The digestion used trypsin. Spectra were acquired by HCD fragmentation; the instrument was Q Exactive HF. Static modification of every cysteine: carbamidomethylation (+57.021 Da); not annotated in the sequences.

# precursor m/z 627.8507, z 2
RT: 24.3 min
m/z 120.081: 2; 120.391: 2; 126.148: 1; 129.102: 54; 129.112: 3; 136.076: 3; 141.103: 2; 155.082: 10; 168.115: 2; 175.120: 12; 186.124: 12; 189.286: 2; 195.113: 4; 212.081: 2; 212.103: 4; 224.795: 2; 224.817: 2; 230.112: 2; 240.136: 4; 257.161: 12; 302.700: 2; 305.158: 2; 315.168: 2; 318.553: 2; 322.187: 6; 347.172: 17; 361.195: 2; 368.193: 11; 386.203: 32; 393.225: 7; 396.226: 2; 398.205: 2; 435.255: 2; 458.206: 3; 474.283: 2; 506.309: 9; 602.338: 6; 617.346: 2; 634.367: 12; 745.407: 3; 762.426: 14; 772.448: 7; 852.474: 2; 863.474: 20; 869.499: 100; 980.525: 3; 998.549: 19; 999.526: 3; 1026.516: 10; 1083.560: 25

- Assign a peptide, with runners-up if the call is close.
  AGKEPGLQIWR
Certainty: 99%

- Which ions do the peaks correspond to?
  129.11 [imm. R], 155.08 [internal PG], 175.12 [y1], 186.12 [internal GK], 240.14 [b3-17], 257.16 [b3], 315.17 [internal GKE], 361.20 [y2], 368.19 [b4-18], 386.20 [b4], 396.23 [internal PGLQ], 435.26 [y7^2+], 474.28 [y3], 602.34 [y4], 772.45 [y6], 852.47 [y7-17], 869.50 [y7], 980.53 [y8-18], 998.55 [y8]

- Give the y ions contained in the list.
  y1, y2, y3, y4, y6, y7 and y8.